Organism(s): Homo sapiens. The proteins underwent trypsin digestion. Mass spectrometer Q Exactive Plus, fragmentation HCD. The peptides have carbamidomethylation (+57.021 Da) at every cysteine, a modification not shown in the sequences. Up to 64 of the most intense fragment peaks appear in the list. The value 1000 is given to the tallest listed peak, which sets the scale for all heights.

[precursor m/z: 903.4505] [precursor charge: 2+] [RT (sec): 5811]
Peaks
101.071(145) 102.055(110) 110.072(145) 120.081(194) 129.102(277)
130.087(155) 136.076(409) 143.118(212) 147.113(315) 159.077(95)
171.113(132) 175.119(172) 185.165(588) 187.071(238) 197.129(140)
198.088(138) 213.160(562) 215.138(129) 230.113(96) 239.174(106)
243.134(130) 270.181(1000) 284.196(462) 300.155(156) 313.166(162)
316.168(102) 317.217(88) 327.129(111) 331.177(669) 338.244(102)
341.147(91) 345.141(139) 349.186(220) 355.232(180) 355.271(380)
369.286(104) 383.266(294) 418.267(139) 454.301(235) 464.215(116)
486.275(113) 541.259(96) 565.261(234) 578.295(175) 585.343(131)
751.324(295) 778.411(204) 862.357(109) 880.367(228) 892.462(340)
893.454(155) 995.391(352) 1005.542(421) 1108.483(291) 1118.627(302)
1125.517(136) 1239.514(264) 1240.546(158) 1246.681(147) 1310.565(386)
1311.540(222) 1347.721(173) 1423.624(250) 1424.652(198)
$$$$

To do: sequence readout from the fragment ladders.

The neutral mass calculated from the precursor m/z 903.4505 and charge 2+ is 1804.886 Da.

y-ion ladder, read starting at the C-terminus, from H2O plus a proton (19.018):
y1 147.113: +128.095 = K
y? 349.186: +202.073 = a gap (could be A + M, or D + S, in either order)
y? 464.215: +115.029 = D
y? 565.261: +101.046 = T
y? 751.324: +186.063 = a gap (could be W, or A + D, or E + G, in either order)
y? 880.367: +129.043 = E
y? 995.391: +115.024 = D
y? 1108.483: +113.092 = L/I
y? 1239.514: +131.031 = M
y? 1310.565: +71.051 = A
The whole peptide (MH+) lies 495.33 above the last y ion, matching a gap that this step does not resolve

The b ladder begins at 1.007 (a proton) and is read from the N-terminus:
b2 213.160: +212.153 = a gap (could be L/I + V, in either order)
b3 270.181: +57.021 = G
b4 383.266: +113.085 = L/I

Between the cleavages of b 383.266 and y 1310.565, by the precursor mass: 113.07 = L/I

From these steps alone: <212.153>GLLAMLDE<186.063>TD<202.073>K. Any L could be I.

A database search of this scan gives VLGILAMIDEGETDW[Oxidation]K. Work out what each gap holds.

VL weighs 212.152, for the gap of 212.153.
GE weighs 186.064, for the gap of 186.063.
W[Oxidation] weighs 202.074, for the gap of 202.073.
The whole peptide comes to 1804.892 Da, against 1804.886 measured.

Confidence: 90%
Ions assigned:
102.06	imm. E
129.10	y1-H2O
130.09	y1-NH3
147.11	y1
185.17	a2
213.16	b2
270.18	b3
284.20	int(LGI)
316.17	int(LAM)
331.18	y2-H2O
349.19	y2
355.23	int(GILA)
355.27	a4
383.27	b4
464.22	y3
565.26	y4
751.32	y6
862.36	y7-H2O
880.37	y7
995.39	y8
1108.48	y9
1239.51	y10
1310.57	y11
1423.62	y12